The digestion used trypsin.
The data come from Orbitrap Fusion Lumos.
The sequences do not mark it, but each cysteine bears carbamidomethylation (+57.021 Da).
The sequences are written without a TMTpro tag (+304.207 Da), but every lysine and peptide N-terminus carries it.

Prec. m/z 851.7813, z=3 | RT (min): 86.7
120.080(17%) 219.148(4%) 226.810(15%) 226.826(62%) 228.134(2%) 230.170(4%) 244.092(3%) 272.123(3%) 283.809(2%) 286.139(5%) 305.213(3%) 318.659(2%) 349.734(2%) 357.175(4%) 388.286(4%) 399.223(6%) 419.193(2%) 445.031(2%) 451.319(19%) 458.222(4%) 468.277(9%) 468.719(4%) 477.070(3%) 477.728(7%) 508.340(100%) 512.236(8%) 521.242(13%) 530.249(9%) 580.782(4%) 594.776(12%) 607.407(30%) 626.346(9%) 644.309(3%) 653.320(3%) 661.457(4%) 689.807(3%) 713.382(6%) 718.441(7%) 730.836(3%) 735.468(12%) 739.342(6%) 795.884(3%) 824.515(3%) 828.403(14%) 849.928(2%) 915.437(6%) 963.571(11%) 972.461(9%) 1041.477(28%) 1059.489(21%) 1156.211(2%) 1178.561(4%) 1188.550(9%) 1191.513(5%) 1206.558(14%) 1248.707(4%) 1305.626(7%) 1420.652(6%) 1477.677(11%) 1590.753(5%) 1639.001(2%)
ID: YGTSDSGSFVN(deam)GLLDQVGK, very strong
Monoisotopic mass: 2552.3255 Da | Intensity explained: 65% | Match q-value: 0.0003 | Organism: Bdellovibrio bacteriovorus | Observed mass: 2552.322 Da | Stretches of unproven order: G2-T3, L14-D15
Identified fragments:
120.080(17%) [Imm-F] 219.148(4%) [unassigned] 226.810(15%) [unassigned] 226.826(62%) [unassigned] 228.134(2%) [internal QV] 230.170(4%) [unassigned] 244.092(3%) [internal DQ] 272.123(3%) [internal VN(deam)G] 283.809(2%) [unassigned] 286.139(5%) [internal N(deam)GL] 305.213(3%) [cleaved tag] 318.659(2%) [unassigned] 349.734(2%) [unassigned] 357.175(4%) [internal LDQ] 388.286(4%) [unassigned] 399.223(6%) [internal N(deam)GLL] 419.193(2%) [internal FVN(deam)G] 445.031(2%) [unassigned] 451.319(19%) [y1+] 458.222(4%) [unassigned] 468.277(9%) [b1+] 468.719(4%) [unassigned] 477.070(3%) [unassigned] 477.728(7%) [unassigned] 508.340(100%) [y2+] 512.236(8%) [unassigned] 521.242(13%) [unassigned] 530.249(9%) [unassigned] 580.782(4%) [unassigned] 594.776(12%) [unassigned] 607.407(30%) [y3+] 626.346(9%) [b3+] 644.309(3%) [unassigned] 653.320(3%) [unassigned] 661.457(4%) [unassigned] 689.807(3%) [unassigned] 713.382(6%) [b4+] 718.441(7%) [y4-NH3+] 730.836(3%) [unassigned] 735.468(12%) [y4+] 739.342(6%) [unassigned] 795.884(3%) [unassigned] 824.515(3%) [unassigned] 828.403(14%) [b5+] 849.928(2%) [unassigned] 915.437(6%) [b6+] 963.571(11%) [y6+] 972.461(9%) [b7+] 1041.477(28%) [b8-H2O+] 1059.489(21%) [b8+] 1156.211(2%) [unassigned] 1178.561(4%) [a9+] 1188.550(9%) [b9-H2O+] 1191.513(5%) [unassigned] 1206.558(14%) [b9+] 1248.707(4%) [y9+] 1305.626(7%) [b10+] 1420.652(6%) [b11+] 1477.677(11%) [b12+] 1590.753(5%) [b13+] 1639.001(2%) [unassigned]